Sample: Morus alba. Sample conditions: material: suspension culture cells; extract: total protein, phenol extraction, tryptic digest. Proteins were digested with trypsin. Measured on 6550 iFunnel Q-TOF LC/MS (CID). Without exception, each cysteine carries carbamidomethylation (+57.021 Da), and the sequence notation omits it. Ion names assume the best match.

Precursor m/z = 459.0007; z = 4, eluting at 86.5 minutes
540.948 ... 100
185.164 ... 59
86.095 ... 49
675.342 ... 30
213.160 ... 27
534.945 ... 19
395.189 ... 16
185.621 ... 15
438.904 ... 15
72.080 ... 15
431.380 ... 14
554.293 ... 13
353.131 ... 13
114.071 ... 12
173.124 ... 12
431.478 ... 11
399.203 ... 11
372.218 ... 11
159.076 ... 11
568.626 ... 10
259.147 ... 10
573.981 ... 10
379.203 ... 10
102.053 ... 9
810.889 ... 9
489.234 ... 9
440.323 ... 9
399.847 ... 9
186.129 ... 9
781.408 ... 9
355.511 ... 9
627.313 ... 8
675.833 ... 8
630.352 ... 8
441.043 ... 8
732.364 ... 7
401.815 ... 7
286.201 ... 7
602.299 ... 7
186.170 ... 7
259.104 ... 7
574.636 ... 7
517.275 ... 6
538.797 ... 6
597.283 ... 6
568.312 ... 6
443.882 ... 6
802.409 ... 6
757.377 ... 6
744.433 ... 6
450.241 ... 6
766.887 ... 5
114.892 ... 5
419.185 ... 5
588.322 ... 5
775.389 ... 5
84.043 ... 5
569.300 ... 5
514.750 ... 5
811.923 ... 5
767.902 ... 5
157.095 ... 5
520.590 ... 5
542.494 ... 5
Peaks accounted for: 517.275 [y4+], 630.352 [y5+], 372.218 [y6++], 675.342 [y12++], 775.389 [y14++], 213.160 [b2+], 766.887 [y14-NH3++], 802.409 [y15-NH3++], 185.164 [a2+], 72.080 [V immonium], 84.043 [E-H2O immonium], 86.095 [L/I immonium], 102.053 [E immonium], 186.170 [a2+ isotope]
Likeliest peptide: LVASLPDGSVLLLENVR plus a calcium ion in place of two protons (+37.947 Da), site not determined, 0.40
Measured neutral mass: 1831.974 Da